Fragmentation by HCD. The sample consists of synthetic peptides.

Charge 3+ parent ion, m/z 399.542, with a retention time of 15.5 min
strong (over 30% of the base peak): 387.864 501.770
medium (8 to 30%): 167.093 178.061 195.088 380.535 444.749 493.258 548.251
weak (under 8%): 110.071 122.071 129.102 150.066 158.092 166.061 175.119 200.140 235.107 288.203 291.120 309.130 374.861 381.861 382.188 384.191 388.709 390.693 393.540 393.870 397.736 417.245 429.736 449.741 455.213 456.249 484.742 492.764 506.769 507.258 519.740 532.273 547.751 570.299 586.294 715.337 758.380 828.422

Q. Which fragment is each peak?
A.
imm H: 110.071
y1-NH3+: 158.092
a2+: 167.093
y1+: 175.119
b2+: 195.088
y2+: 288.203
b3-H2O+: 291.120
b3+: 309.130
y9+++: 380.535
b7++: 390.693
p-H2O+++: 393.540
p-NH3+++: 393.870
y3+: 417.245
y7++: 444.749
b8++: 455.213
y8-H2O++: 492.764
y8-NH3++: 493.258
y8++: 501.770
y4+: 532.273
y9++: 570.299
y6-NH3+: 758.380

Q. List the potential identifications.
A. GHNLSRDELR (99%)